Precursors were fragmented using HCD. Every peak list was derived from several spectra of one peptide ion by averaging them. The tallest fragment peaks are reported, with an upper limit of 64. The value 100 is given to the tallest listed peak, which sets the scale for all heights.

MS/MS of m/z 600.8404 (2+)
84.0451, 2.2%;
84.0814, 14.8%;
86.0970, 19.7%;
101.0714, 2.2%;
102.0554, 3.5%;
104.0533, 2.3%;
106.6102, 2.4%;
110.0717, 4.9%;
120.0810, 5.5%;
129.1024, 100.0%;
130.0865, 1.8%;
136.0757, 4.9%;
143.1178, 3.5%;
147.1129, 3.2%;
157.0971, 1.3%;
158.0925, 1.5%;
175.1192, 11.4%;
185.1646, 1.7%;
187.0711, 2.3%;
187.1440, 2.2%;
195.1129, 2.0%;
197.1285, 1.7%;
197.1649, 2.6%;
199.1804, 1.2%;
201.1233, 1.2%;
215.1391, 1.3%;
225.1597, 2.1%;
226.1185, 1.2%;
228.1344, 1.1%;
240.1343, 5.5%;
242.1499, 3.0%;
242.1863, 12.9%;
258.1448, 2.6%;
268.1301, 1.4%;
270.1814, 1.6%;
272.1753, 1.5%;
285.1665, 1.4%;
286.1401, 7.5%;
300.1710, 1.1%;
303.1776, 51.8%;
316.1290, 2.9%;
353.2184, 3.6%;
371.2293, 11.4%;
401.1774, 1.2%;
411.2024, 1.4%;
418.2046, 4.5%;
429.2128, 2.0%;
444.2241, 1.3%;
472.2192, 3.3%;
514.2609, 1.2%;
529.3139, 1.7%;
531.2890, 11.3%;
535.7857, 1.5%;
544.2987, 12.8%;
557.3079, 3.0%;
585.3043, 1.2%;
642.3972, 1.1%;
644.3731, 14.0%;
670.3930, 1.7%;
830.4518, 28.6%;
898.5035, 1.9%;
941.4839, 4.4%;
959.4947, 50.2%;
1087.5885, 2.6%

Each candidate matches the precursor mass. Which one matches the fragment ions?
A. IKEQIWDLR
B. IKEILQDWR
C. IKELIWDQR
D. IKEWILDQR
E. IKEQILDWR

D = IKEWILDQR.

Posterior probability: 99%
Annotated peaks: 175.1192 [y1] | 303.1776 [y2] | 418.2046 [y3] | 531.2890 [y4] | 644.3731 [y5] | 830.4518 [y6] | 959.4947 [y7] | 1087.5885 [y8] | 544.2987 [y8²⁺] | 242.1863 [b2] | 371.2293 [b3] | 557.3079 [b4] | 670.3930 [b5] | 898.5035 [b7] | 158.0925 [y1-NH3] | 285.1665 [y2-H2O] | 401.1774 [y3-NH3] | 514.2609 [y4-NH3] | 941.4839 [y7-H2O] | 535.7857 [y8-NH3²⁺] | 225.1597 [b2-NH3] | 353.2184 [b3-H2O] | 529.3139 [a4] | 642.3972 [a5] | 240.1343 [internal KE-H2O] | 258.1448 [internal KE] | 272.1753 [internal WI-CO] | 300.1710 [internal WI] | 316.1290 [internal EW] | 411.2024 [internal EWI-H2O] | 429.2128 [internal EWI] | 444.2241 [internal KEW] | 84.0451 [Imm-E-H2O] | 84.0814 [Imm-K-NH3] | 86.0970 [Imm-L/I] | 101.0714 [Imm-Q] | 102.0554 [Imm-E]